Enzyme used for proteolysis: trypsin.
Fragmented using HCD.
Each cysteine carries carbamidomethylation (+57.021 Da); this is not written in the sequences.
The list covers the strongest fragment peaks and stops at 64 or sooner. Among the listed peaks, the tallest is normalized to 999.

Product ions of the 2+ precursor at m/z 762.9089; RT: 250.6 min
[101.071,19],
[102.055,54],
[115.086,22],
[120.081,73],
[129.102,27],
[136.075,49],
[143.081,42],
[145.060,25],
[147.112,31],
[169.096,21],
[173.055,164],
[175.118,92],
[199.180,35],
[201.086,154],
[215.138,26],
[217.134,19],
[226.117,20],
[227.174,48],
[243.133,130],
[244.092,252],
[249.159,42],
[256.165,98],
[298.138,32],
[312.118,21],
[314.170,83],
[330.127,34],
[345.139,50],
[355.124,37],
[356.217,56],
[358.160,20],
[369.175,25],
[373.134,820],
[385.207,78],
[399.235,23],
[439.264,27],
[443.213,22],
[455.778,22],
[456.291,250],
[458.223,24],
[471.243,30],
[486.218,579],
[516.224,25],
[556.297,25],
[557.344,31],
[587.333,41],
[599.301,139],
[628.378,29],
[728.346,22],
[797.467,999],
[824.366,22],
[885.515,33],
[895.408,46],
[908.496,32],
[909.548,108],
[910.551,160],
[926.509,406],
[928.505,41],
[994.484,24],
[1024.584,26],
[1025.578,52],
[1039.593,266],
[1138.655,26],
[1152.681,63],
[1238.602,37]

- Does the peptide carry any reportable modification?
  Yes: carbamylation on the N-terminus.

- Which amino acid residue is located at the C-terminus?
  Arginine (R)

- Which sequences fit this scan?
  (carb)-EAELLEPLMPAIR
How sure: almost certain, 99%
Runners-up: nothing close

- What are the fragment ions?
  {"immonium E": 102.055, "a1": 145.060, "int PA": 169.096, "b1": 173.055, "y1": 175.118, "int LL-CO": 199.180, "int AE": 201.086, "int EL-CO": 215.138, "int LL": 227.174, "int EL": 243.133, "b2": 244.092, "int AEL": 314.170, "a3": 345.139, "b3-H2O": 355.124, "int ELL": 356.217, "b3": 373.134, "y7++": 399.235, "y4-NH3": 439.264, "y4": 456.291, "a4": 458.223, "b4": 486.218, "y5": 587.333, "b5": 599.301, "b6": 728.346, "y7": 797.467, "y8-H2O": 908.496, "y8": 926.509, "y9": 1039.593, "y10": 1152.681}

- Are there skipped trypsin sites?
  No site was missed.

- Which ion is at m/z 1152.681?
  For m/z 1152.681, the assignment is y10: the last 10 residues (LLEPLMPAIR), charge 1+.

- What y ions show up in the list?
  y1, y4, y5, y7, y8, y9 and y10.